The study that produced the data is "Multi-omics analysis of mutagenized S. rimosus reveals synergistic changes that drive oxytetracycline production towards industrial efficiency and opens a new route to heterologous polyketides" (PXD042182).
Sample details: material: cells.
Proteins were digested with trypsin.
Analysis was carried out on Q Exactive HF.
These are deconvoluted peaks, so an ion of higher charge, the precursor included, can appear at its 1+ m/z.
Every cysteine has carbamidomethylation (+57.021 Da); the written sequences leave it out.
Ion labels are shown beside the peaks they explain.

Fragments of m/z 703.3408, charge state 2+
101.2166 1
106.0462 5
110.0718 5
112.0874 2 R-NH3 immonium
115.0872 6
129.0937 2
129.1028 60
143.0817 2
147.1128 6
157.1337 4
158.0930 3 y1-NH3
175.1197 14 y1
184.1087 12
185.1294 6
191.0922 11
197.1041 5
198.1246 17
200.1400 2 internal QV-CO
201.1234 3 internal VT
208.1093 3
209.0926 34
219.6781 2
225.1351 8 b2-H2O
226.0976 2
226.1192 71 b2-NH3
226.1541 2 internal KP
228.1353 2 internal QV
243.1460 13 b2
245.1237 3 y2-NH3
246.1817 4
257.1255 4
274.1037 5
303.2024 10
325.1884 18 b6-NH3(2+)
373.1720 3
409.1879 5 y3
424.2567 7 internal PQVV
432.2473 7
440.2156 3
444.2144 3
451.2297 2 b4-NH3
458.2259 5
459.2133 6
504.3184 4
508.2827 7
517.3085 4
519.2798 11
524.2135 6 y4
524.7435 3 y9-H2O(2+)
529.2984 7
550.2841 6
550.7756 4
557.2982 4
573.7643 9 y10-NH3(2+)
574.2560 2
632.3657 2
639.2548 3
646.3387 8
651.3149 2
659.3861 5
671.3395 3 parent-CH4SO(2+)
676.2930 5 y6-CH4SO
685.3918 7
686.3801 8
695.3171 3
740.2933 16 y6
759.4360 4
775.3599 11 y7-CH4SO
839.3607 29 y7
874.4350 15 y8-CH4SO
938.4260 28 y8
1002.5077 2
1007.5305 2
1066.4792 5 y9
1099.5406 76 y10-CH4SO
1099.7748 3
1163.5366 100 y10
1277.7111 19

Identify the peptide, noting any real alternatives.
NKPQVVTDDM[Oxidation]SR
Probability correct: 98%
Next best: -

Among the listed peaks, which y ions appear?
y1, y3, y4, y6, y7, y8, y9 and y10.

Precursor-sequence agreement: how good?
Calc. m/z 703.3406, error +0.2 ppm.

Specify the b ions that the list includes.
b2.